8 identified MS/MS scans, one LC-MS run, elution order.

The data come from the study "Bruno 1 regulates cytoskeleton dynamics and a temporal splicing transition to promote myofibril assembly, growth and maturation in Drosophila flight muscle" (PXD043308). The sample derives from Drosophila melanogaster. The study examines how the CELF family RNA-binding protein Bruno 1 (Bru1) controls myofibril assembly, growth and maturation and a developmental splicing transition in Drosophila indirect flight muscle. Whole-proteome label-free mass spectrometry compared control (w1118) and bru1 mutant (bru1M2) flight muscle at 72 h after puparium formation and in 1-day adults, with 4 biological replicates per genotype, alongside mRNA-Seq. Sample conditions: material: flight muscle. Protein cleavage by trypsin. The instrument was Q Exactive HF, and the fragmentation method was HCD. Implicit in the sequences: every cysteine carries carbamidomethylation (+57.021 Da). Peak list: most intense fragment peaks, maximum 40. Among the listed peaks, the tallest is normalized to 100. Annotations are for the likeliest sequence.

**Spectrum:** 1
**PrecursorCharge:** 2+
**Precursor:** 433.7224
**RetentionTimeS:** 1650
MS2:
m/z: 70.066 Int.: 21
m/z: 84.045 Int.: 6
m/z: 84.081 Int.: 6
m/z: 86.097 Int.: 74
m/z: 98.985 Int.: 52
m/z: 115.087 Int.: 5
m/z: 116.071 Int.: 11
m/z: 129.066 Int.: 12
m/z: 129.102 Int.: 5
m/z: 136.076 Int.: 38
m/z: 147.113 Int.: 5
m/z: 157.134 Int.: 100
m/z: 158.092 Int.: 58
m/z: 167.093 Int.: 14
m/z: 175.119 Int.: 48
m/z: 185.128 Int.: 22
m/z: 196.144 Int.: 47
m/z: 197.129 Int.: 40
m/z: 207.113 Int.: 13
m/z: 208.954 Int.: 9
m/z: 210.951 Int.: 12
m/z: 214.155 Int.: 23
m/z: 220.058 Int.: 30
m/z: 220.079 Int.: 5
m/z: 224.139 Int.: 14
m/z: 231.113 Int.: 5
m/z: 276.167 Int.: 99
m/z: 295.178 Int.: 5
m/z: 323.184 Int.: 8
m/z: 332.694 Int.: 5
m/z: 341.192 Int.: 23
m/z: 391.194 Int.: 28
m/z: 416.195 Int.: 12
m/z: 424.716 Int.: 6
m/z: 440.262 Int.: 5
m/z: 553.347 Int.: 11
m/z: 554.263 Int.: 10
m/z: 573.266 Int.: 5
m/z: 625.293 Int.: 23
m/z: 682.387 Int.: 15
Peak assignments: 175.12 is y1; 276.17 is y2; 391.19 is y3; 554.26 is y4; 625.29 is y5; 158.09 is y1-17; 224.14 is b2-18; 295.18 is b3-18; 573.27 is b5-18; 214.16 is a2; 424.72 is parent-18^2; 157.13 is int. IA-28; 185.13 is int. IA; 84.05 is imm Q-17; 86.10 is imm L/I; 136.08 is imm Y
Best candidate: QIAYDTR - almost certain
Calculated mass: 865.4294 Da
Backbone bonds with an ion: 5 of 6
Protein's organism: Drosophila melanogaster

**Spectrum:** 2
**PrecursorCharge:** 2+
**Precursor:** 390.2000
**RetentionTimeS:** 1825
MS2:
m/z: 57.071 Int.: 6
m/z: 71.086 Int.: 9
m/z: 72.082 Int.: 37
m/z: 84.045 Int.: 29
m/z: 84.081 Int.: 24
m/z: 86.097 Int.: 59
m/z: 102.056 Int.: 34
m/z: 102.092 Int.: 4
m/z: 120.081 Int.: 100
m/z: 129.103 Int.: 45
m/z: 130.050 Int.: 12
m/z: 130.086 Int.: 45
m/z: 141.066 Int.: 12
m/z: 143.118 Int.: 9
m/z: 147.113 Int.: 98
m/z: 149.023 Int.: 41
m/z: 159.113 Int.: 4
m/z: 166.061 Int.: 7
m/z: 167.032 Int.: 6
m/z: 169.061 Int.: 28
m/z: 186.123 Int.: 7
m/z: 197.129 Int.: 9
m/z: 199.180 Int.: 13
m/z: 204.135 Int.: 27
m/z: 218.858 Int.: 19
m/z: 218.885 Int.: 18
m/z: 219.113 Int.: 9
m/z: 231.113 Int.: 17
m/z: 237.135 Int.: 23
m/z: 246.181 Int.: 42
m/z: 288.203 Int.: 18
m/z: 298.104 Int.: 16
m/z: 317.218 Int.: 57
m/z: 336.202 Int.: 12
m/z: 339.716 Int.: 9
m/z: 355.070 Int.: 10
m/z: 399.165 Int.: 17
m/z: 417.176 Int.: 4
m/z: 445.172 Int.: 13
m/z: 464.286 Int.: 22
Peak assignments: 147.11 is y1; 246.18 is y2; 317.22 is y3; 464.29 is y4; 129.10 is y1-18; 130.09 is y1-17; 169.06 is b2-18; 298.10 is b3-18; 445.17 is b4-18; 102.06 is a1; 219.11 is int. FA; 72.08 is imm V; 84.05 is imm E-18; 84.08 is imm K-17; 120.08 is imm F
Best candidate: EGEFAVK - almost certain
Calculated mass: 778.3861 Da
Backbone bonds with an ion: 4 of 6

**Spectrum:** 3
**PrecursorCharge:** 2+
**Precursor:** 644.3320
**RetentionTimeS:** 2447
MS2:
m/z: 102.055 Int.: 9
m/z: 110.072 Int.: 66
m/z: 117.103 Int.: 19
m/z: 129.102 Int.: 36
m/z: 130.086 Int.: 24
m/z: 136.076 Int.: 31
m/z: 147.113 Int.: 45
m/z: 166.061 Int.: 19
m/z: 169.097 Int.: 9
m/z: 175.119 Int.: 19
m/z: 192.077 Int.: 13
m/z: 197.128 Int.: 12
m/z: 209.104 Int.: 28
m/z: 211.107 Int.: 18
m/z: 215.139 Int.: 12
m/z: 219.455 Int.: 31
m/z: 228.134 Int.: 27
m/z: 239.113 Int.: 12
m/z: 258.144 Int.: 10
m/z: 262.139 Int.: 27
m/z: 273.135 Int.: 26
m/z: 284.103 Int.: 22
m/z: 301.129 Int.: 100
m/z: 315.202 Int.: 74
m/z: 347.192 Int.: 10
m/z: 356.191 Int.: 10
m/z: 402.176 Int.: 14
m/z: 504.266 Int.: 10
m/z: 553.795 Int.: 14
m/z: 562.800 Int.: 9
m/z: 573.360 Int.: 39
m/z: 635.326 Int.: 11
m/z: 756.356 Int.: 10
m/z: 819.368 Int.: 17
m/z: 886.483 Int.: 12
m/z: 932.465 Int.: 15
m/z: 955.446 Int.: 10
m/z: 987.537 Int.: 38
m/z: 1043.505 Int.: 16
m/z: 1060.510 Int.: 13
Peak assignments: 147.11 is y1; 315.20 is y3; 886.48 is y8; 987.54 is y9; 562.80 is y10^2; 301.13 is b2; 402.18 is b3; 129.10 is y1-18; 130.09 is y1-17; 553.80 is y10-18^2; 955.45 is b8-18; 273.14 is a2; 635.33 is parent-18^2; 169.10 is int. PA; 197.13 is int. TL-18; 215.14 is int. TL; 239.11 is int. HT; 102.06 is imm E; 110.07 is imm H; 136.08 is imm Y
Best candidate: YHTLDITEPAK - almost certain
Calculated mass: 1286.6507 Da
Backbone bonds with an ion: 5 of 10
Protein's organism: Drosophila melanogaster

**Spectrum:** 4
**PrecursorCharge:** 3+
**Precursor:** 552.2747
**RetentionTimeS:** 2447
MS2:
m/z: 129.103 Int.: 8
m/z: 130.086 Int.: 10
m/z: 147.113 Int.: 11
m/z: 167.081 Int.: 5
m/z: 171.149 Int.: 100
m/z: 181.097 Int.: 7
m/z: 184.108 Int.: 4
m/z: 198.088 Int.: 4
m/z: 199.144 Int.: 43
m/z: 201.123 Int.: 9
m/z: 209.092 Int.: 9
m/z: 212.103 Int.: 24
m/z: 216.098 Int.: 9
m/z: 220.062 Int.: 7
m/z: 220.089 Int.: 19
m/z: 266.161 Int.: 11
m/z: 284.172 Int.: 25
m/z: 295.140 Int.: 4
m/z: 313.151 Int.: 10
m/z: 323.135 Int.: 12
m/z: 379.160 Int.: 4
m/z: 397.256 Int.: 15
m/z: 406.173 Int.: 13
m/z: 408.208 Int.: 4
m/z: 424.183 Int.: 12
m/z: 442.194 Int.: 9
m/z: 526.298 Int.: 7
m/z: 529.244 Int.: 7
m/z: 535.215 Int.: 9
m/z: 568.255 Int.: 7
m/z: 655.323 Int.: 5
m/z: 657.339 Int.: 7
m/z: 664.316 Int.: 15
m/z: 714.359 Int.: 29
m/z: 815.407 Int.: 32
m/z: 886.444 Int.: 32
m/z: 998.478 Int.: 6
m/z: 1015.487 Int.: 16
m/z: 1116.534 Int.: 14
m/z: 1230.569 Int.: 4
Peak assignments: 147.11 is y1; 284.17 is y2; 397.26 is y3; 526.30 is y4; 657.34 is y5; 714.36 is y6; 815.41 is y7; 408.21 is y7^2; 886.44 is y8; 1015.49 is y9; 1116.53 is y10; 1230.57 is y11; 664.32 is y12^2; 199.14 is b2; 998.48 is b10; 129.10 is y1-18; 130.09 is y1-17; 266.16 is y2-18; 171.15 is a2; 184.11 is int. PN-28; 198.09 is int. NT-18; 212.10 is int. PN; 216.10 is int. NT; 295.14 is int. PNT-18; 313.15 is int. PNT; 442.19 is int. EPNT
Best candidate: VVEPNTEATGMELHK - almost certain
Calculated mass: 1653.8032 Da
Backbone bonds with an ion: 13 of 14

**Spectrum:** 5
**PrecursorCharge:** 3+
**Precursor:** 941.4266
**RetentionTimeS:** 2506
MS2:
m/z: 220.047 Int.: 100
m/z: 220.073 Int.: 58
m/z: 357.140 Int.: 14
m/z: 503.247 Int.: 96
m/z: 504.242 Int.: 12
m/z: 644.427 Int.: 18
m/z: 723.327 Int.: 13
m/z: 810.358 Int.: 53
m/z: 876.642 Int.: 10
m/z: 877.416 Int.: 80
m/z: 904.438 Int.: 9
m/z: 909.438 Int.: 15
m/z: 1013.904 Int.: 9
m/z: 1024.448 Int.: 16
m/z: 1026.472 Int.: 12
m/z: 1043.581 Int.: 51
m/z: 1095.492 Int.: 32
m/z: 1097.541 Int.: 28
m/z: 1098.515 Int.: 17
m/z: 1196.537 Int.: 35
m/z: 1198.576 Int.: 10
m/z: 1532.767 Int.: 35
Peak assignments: 503.25 is y5; 723.33 is y7; 810.36 is y8; 909.44 is y9; 1024.45 is y10; 1095.49 is y11; 1196.54 is y12; 1026.47 is b11; 1097.54 is b12; 1198.58 is b13; 357.14 is int. PSGD
Best candidate: LLGHGSESSSAATGENQTADVSGYPSGDK - highly likely
Calculated mass: 2821.2638 Da
Backbone bonds with an ion: 10 of 28
Protein's organism: Drosophila melanogaster

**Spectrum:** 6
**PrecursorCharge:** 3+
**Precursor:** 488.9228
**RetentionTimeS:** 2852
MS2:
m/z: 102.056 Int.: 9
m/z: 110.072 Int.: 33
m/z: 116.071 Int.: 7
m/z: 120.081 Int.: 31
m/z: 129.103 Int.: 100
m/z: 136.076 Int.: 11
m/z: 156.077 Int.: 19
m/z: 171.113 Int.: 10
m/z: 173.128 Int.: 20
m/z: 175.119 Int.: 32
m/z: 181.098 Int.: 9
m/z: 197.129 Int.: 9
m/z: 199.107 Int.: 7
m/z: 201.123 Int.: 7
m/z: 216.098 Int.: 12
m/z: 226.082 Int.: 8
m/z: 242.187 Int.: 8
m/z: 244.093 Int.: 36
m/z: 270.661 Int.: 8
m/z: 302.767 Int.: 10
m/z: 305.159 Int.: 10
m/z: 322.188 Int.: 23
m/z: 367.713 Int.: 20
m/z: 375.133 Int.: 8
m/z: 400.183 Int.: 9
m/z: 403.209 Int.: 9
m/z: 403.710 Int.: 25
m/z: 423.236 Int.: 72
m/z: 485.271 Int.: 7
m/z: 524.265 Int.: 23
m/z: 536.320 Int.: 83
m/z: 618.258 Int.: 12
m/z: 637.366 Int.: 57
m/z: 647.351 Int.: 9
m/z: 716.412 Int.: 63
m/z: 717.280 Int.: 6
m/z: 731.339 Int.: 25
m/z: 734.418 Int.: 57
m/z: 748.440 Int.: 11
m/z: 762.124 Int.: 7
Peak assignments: 175.12 is y1; 322.19 is y2; 423.24 is y3; 536.32 is y4; 637.37 is y5; 734.42 is y6; 367.71 is y6^2; 242.19 is b2; 485.27 is b4; 731.34 is b6; 305.16 is y2-17; 716.41 is y6-18; 171.11 is int. PT-28; 181.10 is int. PT-18; 199.11 is int. PT; 216.10 is int. NE-28; 226.08 is int. NE-18; 244.09 is int. NE; 375.13 is int. NEM; 102.06 is imm E; 120.08 is imm F
Best candidate: IKNEMDPTLTFR - almost certain
Calculated mass: 1463.7442 Da
Backbone bonds with an ion: 8 of 11

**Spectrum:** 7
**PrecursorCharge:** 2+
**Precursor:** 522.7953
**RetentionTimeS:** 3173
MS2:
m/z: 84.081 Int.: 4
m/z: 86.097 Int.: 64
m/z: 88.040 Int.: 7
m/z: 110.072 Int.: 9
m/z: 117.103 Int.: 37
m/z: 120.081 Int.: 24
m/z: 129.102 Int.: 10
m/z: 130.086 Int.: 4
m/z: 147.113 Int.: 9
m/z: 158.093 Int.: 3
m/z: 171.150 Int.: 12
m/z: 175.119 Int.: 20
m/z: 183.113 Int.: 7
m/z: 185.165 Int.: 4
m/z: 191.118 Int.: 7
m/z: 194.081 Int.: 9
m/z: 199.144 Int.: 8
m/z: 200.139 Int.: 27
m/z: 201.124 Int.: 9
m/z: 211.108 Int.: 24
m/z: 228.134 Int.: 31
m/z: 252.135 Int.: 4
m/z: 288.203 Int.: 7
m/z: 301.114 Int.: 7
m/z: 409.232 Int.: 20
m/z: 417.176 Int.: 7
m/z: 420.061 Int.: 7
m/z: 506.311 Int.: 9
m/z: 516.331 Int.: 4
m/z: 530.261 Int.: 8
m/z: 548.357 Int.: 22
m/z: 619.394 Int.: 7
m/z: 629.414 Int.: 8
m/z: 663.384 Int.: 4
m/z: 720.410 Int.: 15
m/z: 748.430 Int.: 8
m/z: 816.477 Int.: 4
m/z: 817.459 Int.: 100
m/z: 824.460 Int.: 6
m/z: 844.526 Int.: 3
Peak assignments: 175.12 is y1; 288.20 is y2; 548.36 is y4; 663.38 is y5; 720.41 is y6; 817.46 is y7; 409.23 is y7^2; 228.13 is b2; 158.09 is y1-17; 211.11 is b2-17; 200.14 is a2; 417.18 is int. PGDF; 530.26 is int. PGDFI; 86.10 is imm L/I; 88.04 is imm D; 120.08 is imm F
Best candidate: VQPGDFIIR - almost certain
Calculated mass: 1043.5764 Da
Backbone bonds with an ion: 6 of 8
Protein's organism: Drosophila melanogaster

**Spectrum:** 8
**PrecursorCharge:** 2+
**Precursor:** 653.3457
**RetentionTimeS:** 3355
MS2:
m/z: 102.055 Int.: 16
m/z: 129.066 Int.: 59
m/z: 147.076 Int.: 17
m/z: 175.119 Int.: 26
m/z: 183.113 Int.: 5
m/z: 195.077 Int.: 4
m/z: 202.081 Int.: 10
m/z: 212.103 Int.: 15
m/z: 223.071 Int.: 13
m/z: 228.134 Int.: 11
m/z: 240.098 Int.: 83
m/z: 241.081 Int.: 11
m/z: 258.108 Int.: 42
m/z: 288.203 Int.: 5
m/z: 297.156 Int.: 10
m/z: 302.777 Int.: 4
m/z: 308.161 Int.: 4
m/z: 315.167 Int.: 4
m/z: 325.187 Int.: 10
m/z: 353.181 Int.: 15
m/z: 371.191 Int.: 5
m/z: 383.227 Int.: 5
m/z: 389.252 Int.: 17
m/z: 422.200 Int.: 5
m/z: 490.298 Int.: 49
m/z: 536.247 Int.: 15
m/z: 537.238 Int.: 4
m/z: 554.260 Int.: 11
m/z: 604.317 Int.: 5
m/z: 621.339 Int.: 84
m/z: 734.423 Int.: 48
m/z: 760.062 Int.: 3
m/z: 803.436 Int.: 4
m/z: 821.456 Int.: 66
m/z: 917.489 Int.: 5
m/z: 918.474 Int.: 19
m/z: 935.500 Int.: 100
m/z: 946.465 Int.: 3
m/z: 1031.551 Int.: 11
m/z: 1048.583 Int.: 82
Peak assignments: 175.12 is y1; 288.20 is y2; 389.25 is y3; 490.30 is y4; 621.34 is y5; 734.42 is y6; 821.46 is y7; 935.50 is y8; 1048.58 is y9; 258.11 is b2; 371.19 is b3; 604.32 is y5-17; 917.49 is y8-18; 918.47 is y8-17; 1031.55 is y9-17; 240.10 is b2-18; 241.08 is b2-17; 353.18 is b3-18; 554.26 is b5-18; 102.06 is a1; 202.08 is int. NS; 228.13 is int. LN; 297.16 is int. LNS-18; 315.17 is int. LNS
Best candidate: EQLNSLMTTLR - almost certain
Calculated mass: 1304.6758 Da
Backbone bonds with an ion: 9 of 10